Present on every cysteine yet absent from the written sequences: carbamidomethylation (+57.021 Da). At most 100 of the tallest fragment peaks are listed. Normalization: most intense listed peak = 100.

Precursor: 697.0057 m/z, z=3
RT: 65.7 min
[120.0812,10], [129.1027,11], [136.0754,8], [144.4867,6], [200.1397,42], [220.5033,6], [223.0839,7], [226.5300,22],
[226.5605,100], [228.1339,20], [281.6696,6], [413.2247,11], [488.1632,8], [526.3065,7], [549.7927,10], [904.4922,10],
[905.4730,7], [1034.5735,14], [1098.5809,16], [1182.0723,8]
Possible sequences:
#1 NLIDQDEYPM(ox)TQVIHTR 90%
Monoisotopic mass: 2087.9946 Da | Share of listed intensity explained: 41% | Backbone bonds with an ion: 4 of 16 | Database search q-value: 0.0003 | Precursor neutral mass: 2087.995 Da | Order taken from the database: N1-L2, I3-Y8, P9-V13, H15-R17
Identified fragments: a2 = 200.1397, b2 = 228.1339, y9 = 1098.5809, y9-CH4SO = 1034.5735, y3 = 413.2247, y9^2 = 549.7927, Imm-Y = 136.0754, internal-DQDE = 488.1632, y4 = 526.3065

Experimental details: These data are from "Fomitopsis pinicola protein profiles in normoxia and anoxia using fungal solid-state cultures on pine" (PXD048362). Biological source: Fomitopsis pinicola. The peptides result from digestion with trypsin. The instrument in this experiment was Orbitrap Exploris 480.